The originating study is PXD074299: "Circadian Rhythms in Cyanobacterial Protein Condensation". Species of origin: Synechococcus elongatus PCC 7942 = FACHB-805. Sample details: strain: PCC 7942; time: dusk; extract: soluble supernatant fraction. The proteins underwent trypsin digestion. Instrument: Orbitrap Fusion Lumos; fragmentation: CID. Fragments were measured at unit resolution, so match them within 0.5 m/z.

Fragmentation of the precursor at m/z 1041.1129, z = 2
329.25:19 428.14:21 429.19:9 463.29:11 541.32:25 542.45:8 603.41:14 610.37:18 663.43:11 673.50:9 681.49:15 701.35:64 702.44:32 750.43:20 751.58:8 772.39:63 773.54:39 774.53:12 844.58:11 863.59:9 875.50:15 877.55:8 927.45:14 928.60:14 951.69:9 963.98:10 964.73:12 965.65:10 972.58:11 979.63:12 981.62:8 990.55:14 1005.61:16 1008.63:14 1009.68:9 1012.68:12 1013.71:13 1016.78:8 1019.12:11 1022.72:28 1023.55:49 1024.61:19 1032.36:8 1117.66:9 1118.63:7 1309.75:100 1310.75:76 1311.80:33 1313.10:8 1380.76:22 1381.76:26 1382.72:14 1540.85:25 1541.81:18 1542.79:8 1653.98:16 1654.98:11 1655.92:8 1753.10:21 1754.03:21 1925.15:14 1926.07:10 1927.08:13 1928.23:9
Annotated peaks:
* 1309.75 = y10
* 1310.75 = y10 M+1
* 701.35 = b4
* 772.39 = b5
* 773.54 = b5 M+1
* 702.44 = b4 M+1
* 1540.85 = y12
* 541.32 = b3
* 1380.76 = y11
* 428.14 = b2
* 1754.03 = y14 M+1
* 1753.10 = y14
* 750.43 = y5
* 329.25 = b1
* 1541.81 = y12 M+1
* 1653.98 = y13
* 1654.98 = y13 M+1
* 663.43 = y4
* 463.29 = y2
* 1117.66 = b8
* 863.59 = y6
* 673.50 = a4
* 751.58 = y5 M+1
* 542.45 = b3 M+1
* 1032.36 = p-H2O^2
* 1118.63 = b8 M+1
Peptide call: [TMT6plex]-VVLC[Carbamidomethyl]APFTTLSSLSK[TMT6plex] 0.90
Chemical formula: C89[13C]8H163N19[15N]2O26S | Theoretical neutral mass: 2080.2008 Da | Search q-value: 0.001 | Measured neutral mass: 2080.211 Da